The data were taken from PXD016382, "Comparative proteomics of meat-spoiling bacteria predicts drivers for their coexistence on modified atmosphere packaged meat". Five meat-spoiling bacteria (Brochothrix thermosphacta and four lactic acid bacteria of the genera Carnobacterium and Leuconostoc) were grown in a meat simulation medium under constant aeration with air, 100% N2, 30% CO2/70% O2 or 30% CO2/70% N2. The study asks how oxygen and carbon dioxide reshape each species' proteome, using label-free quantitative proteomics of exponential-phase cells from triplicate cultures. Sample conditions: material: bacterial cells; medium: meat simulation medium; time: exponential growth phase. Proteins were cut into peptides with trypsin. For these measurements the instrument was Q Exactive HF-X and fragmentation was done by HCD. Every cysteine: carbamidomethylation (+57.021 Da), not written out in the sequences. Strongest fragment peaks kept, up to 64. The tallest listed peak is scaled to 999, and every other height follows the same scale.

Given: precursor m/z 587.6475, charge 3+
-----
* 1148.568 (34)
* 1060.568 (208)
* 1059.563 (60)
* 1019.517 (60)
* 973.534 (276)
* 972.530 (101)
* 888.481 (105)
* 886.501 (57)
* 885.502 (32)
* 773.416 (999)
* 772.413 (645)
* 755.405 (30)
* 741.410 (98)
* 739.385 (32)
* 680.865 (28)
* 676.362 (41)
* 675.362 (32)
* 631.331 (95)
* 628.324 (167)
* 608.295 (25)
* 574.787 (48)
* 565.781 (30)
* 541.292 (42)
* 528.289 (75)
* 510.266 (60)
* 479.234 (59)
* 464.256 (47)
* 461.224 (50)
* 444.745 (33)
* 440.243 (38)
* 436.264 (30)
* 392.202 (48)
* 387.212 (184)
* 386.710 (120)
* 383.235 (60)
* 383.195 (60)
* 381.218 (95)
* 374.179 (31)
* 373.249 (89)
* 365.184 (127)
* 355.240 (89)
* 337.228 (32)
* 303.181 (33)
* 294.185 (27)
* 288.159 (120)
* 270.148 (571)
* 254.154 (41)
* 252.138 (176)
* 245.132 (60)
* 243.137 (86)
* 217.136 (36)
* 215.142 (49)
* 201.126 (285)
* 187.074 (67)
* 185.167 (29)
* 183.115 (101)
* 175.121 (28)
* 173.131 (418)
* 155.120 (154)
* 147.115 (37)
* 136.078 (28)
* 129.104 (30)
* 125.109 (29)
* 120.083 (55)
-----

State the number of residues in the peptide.
It has 16 residues.

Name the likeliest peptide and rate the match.
  EGLTVLEMFISTHGAR (99%)

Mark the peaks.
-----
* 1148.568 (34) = y10
* 1060.568 (208) = ?
* 1059.563 (60) = ?
* 1019.517 (60) = y9
* 973.534 (276) = ?
* 972.530 (101) = ?
* 888.481 (105) = y8
* 886.501 (57) = ?
* 885.502 (32) = ?
* 773.416 (999) = ?
* 772.413 (645) = ?
* 755.405 (30) = ?
* 741.410 (98) = y7
* 739.385 (32) = ?
* 680.865 (28) = y12^2
* 676.362 (41) = ?
* 675.362 (32) = ?
* 631.331 (95) = y11^2
* 628.324 (167) = y6
* 608.295 (25) = ?
* 574.787 (48) = y10^2
* 565.781 (30) = y10-H2O^2
* 541.292 (42) = y5
* 528.289 (75) = ?
* 510.266 (60) = y9^2
* 479.234 (59) = ?
* 464.256 (47) = ?
* 461.224 (50) = ?
* 444.745 (33) = y8^2
* 440.243 (38) = y4
* 436.264 (30) = ?
* 392.202 (48) = ?
* 387.212 (184) = ?
* 386.710 (120) = ?
* 383.235 (60) = ?
* 383.195 (60) = b4-H2O
* 381.218 (95) = ?
* 374.179 (31) = ?
* 373.249 (89) = ?
* 365.184 (127) = ?
* 355.240 (89) = ?
* 337.228 (32) = ?
* 303.181 (33) = y3
* 294.185 (27) = ?
* 288.159 (120) = ?
* 270.148 (571) = ?
* 254.154 (41) = ?
* 252.138 (176) = ?
* 245.132 (60) = ?
* 243.137 (86) = ?
* 217.136 (36) = ?
* 215.142 (49) = ?
* 201.126 (285) = ?
* 187.074 (67) = b2
* 185.167 (29) = ?
* 183.115 (101) = ?
* 175.121 (28) = y1
* 173.131 (418) = ?
* 155.120 (154) = ?
* 147.115 (37) = ?
* 136.078 (28) = ?
* 129.104 (30) = ?
* 125.109 (29) = ?
* 120.083 (55) = immonium F
-----
Likely also present: LSSIPFFSFK (2+), giving y1 147.115, b2 201.126, b3 288.159, y2 294.185, y3 381.218, y4 528.289, y5 675.362, y6 772.413, y7 885.502, y8 972.530, y9 1059.563